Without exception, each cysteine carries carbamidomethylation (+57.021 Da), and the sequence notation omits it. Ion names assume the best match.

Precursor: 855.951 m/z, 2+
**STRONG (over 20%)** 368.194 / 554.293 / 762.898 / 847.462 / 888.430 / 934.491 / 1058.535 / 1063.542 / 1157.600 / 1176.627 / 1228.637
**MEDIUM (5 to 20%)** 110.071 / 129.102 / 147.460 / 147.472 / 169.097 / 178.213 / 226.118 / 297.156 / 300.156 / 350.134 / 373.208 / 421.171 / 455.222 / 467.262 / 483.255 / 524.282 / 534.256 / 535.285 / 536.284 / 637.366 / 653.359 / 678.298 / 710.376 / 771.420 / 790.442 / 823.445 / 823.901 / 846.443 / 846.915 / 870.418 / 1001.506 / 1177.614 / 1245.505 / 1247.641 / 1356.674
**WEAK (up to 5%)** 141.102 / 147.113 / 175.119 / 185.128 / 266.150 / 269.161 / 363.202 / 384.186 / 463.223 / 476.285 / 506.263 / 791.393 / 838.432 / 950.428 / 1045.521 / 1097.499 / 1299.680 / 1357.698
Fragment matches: 888.43 (y8) | 1058.54 (y10) | 762.90 (y16++) | 1157.60 (y11) | 368.19 (int. PAGAA) | 554.29 (b7) | 1228.64 (y12) | 467.26 (int. PAGAAV) | 297.16 (int. PAGA) | 129.10 (y1-H2O) | 1001.51 (y9) | 169.10 (b2-H2O) | 536.28 (b7-H2O) | 653.36 (b8) | 226.12 (int. PAG) | 678.30 (y6) | 483.26 (b6) | 870.42 (y8-H2O) | 710.38 (b9) | 1299.68 (y13) | 147.11 (y1) | 266.15 (b3-H2O)
Top hit: VSPAGAAVGIPLSEDEAK
Probability correct: 99%
Molecular formula: C74H123N19O27
Theoretical neutral mass: 1709.8836 Da
Intensity explained: 54%
Bonds covered: 9 of 17
Precursor neutral mass: 1709.887 Da
Peptide ends: one end was not made by the enzyme
Order taken from the database: V1-S2, P3-G5, P11-L12, S13-A17

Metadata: Synthetic tryptic peptide pools, 1 h LC gradient, Orbitrap Fusion Lumos, DDA with HCD, ion trap CID, ETD fragmentation methods. Method used for fragmentation: HCD. Sample: chemically synthesised peptides.